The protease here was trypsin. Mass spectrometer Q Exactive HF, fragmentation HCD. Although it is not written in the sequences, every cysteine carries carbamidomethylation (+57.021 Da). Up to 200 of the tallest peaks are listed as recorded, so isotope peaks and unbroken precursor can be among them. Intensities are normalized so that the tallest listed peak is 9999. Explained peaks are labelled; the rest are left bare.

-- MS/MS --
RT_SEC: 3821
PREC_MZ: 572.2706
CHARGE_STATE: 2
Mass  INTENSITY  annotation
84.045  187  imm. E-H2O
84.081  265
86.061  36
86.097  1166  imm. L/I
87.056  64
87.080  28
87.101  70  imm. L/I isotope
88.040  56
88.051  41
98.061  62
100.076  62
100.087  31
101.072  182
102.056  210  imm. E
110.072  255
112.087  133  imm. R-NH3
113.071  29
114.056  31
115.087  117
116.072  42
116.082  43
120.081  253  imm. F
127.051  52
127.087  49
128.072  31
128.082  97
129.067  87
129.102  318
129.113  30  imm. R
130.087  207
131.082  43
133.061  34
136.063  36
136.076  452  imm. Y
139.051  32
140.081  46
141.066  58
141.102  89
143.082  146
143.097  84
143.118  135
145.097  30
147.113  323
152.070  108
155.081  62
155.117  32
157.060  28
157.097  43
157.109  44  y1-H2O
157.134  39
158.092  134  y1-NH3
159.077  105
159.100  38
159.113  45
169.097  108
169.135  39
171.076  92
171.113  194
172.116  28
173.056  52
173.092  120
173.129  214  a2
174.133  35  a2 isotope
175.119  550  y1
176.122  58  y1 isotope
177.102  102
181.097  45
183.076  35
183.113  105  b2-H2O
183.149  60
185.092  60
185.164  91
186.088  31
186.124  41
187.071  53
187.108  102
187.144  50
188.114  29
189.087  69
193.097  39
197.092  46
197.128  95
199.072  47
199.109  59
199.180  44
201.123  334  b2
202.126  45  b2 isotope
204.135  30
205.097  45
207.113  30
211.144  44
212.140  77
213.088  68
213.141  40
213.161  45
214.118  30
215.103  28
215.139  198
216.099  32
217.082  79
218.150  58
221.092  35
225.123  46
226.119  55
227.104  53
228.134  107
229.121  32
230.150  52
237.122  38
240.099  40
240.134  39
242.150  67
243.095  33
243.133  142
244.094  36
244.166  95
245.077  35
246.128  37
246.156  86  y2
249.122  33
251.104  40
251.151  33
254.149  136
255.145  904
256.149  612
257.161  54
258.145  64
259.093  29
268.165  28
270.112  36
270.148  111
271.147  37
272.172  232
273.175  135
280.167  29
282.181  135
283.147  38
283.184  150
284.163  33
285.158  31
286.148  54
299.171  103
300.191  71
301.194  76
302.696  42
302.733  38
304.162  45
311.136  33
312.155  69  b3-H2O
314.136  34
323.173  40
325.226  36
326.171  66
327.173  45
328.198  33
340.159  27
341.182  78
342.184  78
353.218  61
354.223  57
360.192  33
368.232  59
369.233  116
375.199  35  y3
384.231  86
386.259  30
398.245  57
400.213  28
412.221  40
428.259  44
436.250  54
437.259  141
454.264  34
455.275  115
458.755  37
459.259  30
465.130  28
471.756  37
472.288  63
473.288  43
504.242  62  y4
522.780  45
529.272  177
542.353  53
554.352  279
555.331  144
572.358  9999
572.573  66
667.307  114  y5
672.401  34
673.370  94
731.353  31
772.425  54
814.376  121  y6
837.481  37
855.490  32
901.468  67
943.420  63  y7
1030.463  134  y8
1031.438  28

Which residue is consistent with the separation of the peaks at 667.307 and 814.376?
Peak-to-peak difference 147.069; matches phenylalanine (F), residue mass 147.068.

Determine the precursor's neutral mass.
Neutral mass: 1142.527 Da; formula: (m/z − 1.00728) × 2.

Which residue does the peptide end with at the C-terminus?
Arginine (R)

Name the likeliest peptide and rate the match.
1. ISEFYEEAR | near certain, 99%

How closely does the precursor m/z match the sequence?
The deviation from the calculated m/z of 572.2695 is +2.0 ppm.

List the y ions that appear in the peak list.
y1, y2, y3, y4, y5, y6, y7 and y8.

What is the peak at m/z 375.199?
The peak at m/z 375.199 comes from y3, that is, the last 3 residues (EAR), charge 1+.

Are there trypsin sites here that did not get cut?
No missed sites.